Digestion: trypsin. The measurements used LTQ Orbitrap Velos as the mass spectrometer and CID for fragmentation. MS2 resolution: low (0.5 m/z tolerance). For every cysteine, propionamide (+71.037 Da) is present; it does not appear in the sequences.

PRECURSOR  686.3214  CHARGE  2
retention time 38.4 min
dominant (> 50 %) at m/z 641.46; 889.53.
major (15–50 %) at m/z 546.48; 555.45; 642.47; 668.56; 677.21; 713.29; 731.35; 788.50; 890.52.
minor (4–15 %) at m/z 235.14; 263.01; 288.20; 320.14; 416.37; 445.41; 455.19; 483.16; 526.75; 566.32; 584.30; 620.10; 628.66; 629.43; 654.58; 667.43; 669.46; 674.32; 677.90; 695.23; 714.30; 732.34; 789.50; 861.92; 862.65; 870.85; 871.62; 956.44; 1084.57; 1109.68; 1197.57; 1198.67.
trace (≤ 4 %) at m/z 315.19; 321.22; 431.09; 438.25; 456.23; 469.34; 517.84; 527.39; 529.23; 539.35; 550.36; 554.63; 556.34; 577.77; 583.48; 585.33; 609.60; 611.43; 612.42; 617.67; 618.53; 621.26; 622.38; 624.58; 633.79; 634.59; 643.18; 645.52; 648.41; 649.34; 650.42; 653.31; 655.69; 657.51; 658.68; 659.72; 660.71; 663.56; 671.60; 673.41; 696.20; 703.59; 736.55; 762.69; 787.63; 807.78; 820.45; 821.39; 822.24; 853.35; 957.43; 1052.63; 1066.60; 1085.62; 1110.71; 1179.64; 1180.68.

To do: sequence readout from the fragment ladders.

Neutral mass 1370.628 Da (precursor m/z 686.3214, 2+).

y ions: C-terminus first, starting mass water plus a proton (19.018):
y2 288.20: +269.18 = a gap that could be L/I + R
y3 416.37: +128.17 = K/Q
y5 641.46: +225.09 = a gap that could be K/Q + P
y6 788.50: +147.04 = maybe F, or M(+15.99)
y7 889.53: +101.03 = T
y8 1052.63: +163.10 = Y
y9 1109.68: +57.05 = G
Delta (MH+ - last y): 261.96 = a gap that could be D + F, or D + M(+15.99), or M + M, or V + Y

Reading from the N-terminal end, the b series starts at a proton (1.007):
b(n) 320.14: +319.13 = a gap that could be R + Y
b(n) 483.16: +163.02 = Y
b(n) 584.30: +101.14 = T
b(n) 731.35: +147.05 = maybe F, or M(+15.99)
b(n) 956.44: +225.09 = a gap that could be K/Q + P
b(n) 1084.57: +128.13 = K/Q
b(n) 1197.57: +113.00 = L/I
Delta (MH+ - H2O - last b): 156.05 = R

What the steps support is [261.96]GYT[147.05][225.09](K/Q)LR; they leave the rest open. I and L are not distinguished.

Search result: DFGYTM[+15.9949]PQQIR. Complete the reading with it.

DF accounts for the 261.96 gap (calc. 262.095).
M[+15.9949] accounts for the 147.05 gap (calc. 147.035).
PQ accounts for the 225.09 gap (calc. 225.111).
The peptide's calculated mass is 1370.629 Da.

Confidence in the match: 99%
Peaks accounted for: {"235.14": "a2", "288.20": "y2", "320.14": "b3", "416.37": "y3", "455.19": "a4", "483.16": "b4", "527.39": "y4-NH3", "546.48": "y9-H2O²⁺", "555.45": "y9²⁺", "566.32": "b5-H2O", "584.30": "b5", "585.33": "b5 iso1", "641.46": "y5", "642.47": "y5 iso1", "677.21": "precursor-H2O²⁺", "713.29": "b6-H2O", "714.30": "b6-H2O iso1", "731.35": "b6", "732.34": "b6 iso1", "788.50": "y6", "789.50": "y6 iso1", "889.53": "y7", "890.52": "y7 iso1", "956.44": "b8", "957.43": "b8 iso1", "1052.63": "y8", "1084.57": "b9", "1085.62": "b9 iso1", "1109.68": "y9", "1110.71": "y9 iso1", "1179.64": "b10-H2O", "1197.57": "b10", "1198.67": "b10 iso1"}